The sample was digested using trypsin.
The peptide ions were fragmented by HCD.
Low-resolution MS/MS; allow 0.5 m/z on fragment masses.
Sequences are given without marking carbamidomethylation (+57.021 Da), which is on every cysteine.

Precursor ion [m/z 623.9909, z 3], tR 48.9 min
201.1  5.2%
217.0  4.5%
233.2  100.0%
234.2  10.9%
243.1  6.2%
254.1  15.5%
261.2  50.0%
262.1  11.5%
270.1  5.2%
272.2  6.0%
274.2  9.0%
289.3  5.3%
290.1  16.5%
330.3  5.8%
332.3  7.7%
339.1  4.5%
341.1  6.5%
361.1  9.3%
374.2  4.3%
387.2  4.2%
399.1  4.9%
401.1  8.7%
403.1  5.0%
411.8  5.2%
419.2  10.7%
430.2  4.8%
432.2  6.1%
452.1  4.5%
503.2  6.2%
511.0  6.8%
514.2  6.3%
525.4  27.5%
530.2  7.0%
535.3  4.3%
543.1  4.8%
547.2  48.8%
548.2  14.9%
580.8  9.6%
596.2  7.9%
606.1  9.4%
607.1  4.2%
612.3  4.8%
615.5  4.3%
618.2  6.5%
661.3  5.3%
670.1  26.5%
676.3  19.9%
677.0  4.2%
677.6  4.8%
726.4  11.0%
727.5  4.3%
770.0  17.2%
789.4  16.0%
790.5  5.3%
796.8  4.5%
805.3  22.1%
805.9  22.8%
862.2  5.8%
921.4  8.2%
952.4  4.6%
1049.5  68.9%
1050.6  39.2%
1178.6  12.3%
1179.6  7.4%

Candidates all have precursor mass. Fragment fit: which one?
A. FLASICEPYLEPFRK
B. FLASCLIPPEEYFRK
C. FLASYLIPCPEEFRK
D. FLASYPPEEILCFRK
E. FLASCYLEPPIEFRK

Candidate A: FLASICEPYLEPFRK.

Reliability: very high
Interpreted peaks: y4 (547.2), y4(2+) (274.2), y5 (676.3), y6 (789.4), y7 (952.4), y8 (1049.5), y8(2+) (525.4), y9 (1178.6), y10(2+) (670.1), y11(2+) (726.4), y12(2+) (770.0), y13(2+) (805.9), b2 (261.2), b3 (332.3), b4 (419.2), y3-H2O (432.2), y9-H2O(2+) (580.8), b2-H2O (243.1), b4-H2O (401.1), a2 (233.2), y4 M+1 (548.2), y6 M+1 (790.5), y8 M+1 (1050.6), y9 M+1 (1179.6)